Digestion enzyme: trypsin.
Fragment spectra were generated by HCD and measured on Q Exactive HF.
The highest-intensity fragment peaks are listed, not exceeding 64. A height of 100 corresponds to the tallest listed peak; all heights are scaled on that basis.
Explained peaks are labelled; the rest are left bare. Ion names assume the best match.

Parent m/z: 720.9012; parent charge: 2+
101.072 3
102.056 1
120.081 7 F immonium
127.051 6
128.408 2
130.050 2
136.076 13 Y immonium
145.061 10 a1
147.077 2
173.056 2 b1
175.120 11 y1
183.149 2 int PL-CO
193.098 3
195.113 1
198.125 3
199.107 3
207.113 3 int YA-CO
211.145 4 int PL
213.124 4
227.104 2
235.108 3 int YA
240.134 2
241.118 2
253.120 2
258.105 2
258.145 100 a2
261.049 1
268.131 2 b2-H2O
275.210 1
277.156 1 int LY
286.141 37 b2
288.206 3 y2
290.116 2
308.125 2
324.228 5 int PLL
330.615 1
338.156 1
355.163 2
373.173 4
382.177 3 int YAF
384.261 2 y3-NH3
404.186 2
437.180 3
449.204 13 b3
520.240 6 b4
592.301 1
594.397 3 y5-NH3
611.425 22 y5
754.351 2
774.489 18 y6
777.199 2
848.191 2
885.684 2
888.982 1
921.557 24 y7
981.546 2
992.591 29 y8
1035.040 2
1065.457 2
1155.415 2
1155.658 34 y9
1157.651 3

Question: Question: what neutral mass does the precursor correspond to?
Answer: Take the m/z, subtract 1.00728, multiply what remains by 2, and you get 1439.788 Da.

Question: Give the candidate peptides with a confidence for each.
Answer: {"(cam)-DLYAFYPLLIR": "good"}

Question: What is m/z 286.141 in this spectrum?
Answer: m/z 286.141 corresponds to b2, i.e. the first 2 residues (DL), charge 1+.

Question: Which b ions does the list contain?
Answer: b1, b2, b3 and b4.

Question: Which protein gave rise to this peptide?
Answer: Ryanodine receptor 2 (A0A4X1UPM2), residues 3366 to 3376 (not unique: other genes encoding it, 13).